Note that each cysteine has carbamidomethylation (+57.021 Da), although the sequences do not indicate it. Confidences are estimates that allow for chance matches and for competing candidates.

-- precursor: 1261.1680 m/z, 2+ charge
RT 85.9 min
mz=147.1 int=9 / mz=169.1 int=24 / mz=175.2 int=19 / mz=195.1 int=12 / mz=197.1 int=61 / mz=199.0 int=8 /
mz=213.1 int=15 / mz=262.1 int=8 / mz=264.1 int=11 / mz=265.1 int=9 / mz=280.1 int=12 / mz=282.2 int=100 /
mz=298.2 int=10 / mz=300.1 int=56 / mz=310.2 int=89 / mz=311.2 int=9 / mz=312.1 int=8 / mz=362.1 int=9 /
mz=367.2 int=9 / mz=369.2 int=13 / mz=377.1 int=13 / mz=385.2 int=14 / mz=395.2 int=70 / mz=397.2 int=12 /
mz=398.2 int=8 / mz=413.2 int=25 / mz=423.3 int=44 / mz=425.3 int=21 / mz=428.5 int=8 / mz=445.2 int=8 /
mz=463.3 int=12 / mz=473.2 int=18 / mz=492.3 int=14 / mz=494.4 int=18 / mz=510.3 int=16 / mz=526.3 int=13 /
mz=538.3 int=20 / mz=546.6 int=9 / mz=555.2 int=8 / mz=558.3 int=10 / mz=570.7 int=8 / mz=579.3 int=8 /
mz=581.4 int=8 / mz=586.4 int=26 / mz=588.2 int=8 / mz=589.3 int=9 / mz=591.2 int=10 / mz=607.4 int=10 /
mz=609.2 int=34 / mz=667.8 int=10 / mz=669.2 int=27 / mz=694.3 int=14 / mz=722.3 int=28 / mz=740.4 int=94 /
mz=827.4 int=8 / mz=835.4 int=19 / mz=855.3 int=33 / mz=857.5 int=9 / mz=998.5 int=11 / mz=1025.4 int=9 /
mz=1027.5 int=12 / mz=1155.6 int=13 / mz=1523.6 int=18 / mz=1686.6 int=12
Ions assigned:
y1 175.2
b2-H2O 195.1
b2 213.1
b3-H2O 282.2
b3 300.1
y3-H2O 369.2
a4 385.2
b4-H2O 395.2
b4 413.2
b5-H2O 492.3
b5 510.3
a6 581.4
b6-H2O 591.2
b6 609.2
y6 669.2
a7 694.3
b7 722.3
y7 740.4
b8 835.4
y8 855.3
b9 998.5
y10 1027.5
y11 1155.6
y15 1523.6
y16 1686.6
Best candidate: DPSLPVIIYPTAVQGDDAPGQIVR, probability 0.99
Modifications: none
Share of listed intensity explained: 53%
Backbone bonds with an ion: 14 of 23
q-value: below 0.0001
Observed mass: 2520.321 Da
Residues whose order the peaks leave open: D1-P2, P10-V13, G15-D16, P19-V23

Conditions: Origin (species): Salmonella phage SPN3US. Digested with trypsin. Acquired on Orbitrap Fusion Lumos. Fragment m/z values are accurate only to about 0.5.